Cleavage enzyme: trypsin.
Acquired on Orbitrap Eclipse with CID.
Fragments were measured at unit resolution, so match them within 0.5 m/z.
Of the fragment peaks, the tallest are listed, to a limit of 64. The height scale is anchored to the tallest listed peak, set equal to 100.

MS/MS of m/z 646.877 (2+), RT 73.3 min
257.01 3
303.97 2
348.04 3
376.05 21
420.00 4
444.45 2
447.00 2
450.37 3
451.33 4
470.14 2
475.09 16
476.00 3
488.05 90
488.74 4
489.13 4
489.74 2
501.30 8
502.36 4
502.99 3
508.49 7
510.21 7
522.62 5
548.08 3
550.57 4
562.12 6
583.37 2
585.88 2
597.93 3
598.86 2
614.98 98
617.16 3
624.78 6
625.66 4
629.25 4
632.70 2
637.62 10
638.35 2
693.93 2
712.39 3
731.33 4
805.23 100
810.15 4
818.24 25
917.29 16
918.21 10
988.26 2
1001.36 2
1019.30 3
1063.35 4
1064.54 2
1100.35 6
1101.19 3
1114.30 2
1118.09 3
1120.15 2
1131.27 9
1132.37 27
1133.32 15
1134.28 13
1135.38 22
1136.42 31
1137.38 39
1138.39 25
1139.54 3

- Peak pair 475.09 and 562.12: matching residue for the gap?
  Here the gap is 87.03, a match for serine (S) with its residue mass of 87.03.

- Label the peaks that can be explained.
  488.05,y4
731.33,y7
818.24,y8
917.29,y9
376.05,b1
475.09,b2
562.12,b3
805.23,b6
1019.30,b8
257.01,y2-NH3
470.14,y4-H2O
1001.36,b8-H2O
1100.35,b9-H2O
348.04,a1
637.62,p-H2O++
476.00,b2 iso1
918.21,y9 iso1
1101.19,b9-H2O iso1

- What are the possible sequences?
    (tmtpro)-AVSAGDLTVR (near certain)

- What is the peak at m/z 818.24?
  Identity of m/z 818.24: y8 - the last 8 residues (SAGDLTVR), charge 1+.

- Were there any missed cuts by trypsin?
  No missed cleavages.

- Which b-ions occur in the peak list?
  b1, b2, b3, b6 and b8.

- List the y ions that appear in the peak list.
  y4, y7, y8 and y9.